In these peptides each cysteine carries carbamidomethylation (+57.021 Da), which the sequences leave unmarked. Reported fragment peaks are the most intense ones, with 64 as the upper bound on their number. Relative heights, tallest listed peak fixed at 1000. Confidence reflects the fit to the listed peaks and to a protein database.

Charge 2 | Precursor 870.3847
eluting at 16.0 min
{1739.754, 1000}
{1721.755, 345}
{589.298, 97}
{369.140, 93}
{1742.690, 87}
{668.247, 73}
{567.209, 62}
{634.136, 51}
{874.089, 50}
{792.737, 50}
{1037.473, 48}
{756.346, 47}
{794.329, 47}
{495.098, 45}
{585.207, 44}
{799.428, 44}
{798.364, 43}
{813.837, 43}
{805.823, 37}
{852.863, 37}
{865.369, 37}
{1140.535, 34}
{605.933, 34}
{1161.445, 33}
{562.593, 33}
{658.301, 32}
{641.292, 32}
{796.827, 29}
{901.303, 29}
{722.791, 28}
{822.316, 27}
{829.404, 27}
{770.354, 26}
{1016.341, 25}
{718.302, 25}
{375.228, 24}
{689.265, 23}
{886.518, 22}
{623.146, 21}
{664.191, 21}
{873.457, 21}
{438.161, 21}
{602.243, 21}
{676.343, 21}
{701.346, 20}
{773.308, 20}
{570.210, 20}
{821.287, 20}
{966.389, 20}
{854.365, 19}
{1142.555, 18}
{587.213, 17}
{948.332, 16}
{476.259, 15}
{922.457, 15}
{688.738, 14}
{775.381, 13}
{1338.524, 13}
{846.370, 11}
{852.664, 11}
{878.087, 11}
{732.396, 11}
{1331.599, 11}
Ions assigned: 369.140 (b3-NH3+), 585.207 (b5-NH3+), 589.298 (y5+), 602.243 (b5+), 775.381 (y6+), 922.457 (y7+), 1037.473 (y8+), 1739.754 (precursor+)
Putative peptide: QQESETDFWNNVSR (very likely)
Molecular formula: C73H106N22O28; Cleavages seen: 5 of 13; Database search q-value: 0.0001; Protein: Protein transport protein SEC31 (SEC31, P38968); Protein's organism: Saccharomyces cerevisiae

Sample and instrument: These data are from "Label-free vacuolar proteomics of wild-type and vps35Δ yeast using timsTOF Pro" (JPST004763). Biological source: Saccharomyces cerevisiae. The sample: strain: BY4741; material: isolated vacuoles; genotype: vps35 deletion; time: stationary phase. Protein cleavage by trypsin. Spectrometer: timsTOF Pro.